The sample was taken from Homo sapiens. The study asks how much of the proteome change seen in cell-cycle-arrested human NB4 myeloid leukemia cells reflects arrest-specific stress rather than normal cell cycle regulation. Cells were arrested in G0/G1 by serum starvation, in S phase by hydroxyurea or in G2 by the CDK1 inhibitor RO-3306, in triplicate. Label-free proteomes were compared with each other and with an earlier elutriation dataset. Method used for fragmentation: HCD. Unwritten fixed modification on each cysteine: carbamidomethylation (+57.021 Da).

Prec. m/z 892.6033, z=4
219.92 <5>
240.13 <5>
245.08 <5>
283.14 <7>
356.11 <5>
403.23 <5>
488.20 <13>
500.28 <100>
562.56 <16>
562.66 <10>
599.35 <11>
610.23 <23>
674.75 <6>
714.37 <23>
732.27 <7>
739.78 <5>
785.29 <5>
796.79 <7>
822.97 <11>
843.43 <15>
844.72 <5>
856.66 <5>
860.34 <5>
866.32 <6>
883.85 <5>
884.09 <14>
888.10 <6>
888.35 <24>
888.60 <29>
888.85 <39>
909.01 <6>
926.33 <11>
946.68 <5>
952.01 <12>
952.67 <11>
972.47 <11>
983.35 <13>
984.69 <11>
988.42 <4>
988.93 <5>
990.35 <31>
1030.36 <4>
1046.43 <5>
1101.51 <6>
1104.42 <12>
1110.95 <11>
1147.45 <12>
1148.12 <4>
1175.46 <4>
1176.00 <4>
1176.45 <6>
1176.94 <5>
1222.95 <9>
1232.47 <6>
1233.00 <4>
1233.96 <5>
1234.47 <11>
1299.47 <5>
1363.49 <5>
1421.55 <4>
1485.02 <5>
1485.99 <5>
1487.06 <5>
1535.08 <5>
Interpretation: KEDDEDKDEDEEDEEDKEEDEEEDVPGQAK
Probability correct: 99%
Next best: none
Modifications: none
Elemental formula: C140H211N35O74
Error: +0.5 ppm
Taxon: Homo sapiens
Precursor neutral mass: 3566.384 Da
Labelled peaks: 500.28 y5+, 888.85 parent-NH3++++ iso2, 990.35 b24+++, 888.60 parent-NH3++++ iso1, 888.35 parent-NH3++++, 714.37 y7+, 610.23 b10++, 843.43 y8+, 983.35 b16++, 488.20 b4+, 1104.42 b9+, 952.01 b23+++, 972.47 y9+, 599.35 y6+, 1234.47 b20++ iso1, 822.97 b20+++, 283.14 int. PGQ, 732.27 b6+, 796.79 b13++, 909.01 b22+++, 1101.51 y10+, 888.10 parent-H2O++++, 674.75 b11++, 1232.47 y21++, 1176.45 b19++, 1485.02 b24++, 245.08 int. ED, 1233.96 b20++, 240.13 b2-H2O+, 403.23 y4+, 988.42 y17++